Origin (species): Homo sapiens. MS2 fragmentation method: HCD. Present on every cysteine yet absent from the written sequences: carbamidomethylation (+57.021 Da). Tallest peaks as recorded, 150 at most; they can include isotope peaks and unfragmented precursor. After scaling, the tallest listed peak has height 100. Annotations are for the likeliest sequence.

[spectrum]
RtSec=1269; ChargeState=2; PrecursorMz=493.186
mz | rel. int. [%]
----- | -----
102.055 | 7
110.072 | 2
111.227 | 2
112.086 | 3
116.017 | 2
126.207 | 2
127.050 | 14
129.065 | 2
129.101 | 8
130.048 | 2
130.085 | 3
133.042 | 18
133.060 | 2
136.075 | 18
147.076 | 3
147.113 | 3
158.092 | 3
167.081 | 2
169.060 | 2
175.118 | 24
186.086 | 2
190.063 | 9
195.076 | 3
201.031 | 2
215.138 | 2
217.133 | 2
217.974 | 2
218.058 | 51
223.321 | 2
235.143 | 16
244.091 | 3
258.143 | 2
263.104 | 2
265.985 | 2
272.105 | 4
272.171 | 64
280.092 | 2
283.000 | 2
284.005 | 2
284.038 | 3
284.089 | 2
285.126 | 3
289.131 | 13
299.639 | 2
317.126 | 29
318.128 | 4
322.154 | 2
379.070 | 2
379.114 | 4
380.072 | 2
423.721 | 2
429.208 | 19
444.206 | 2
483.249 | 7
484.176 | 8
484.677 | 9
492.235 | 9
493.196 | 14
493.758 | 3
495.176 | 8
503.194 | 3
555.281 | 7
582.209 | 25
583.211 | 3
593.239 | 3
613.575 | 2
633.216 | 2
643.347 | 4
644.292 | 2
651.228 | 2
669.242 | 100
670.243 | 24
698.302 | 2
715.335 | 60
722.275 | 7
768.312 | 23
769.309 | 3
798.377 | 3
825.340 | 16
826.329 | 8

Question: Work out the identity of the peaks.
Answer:
175.118  y1
495.176  y3
582.209  y4
669.242  y5
768.312  y6
218.058  b2
317.126  b3
158.092  y1-NH3
133.042  a1
190.063  a2
289.131  a3
484.176  precursor-H2O²⁺
112.086  imm R-NH3
318.128  b3 M+1
484.677  precursor-H2O²⁺ M+1
583.211  y4 M+1
670.243  y5 M+1
769.309  y6 M+1

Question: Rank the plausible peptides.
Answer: CGVSSCCR
ID confidence: very strong, 99%
Also possible: nothing close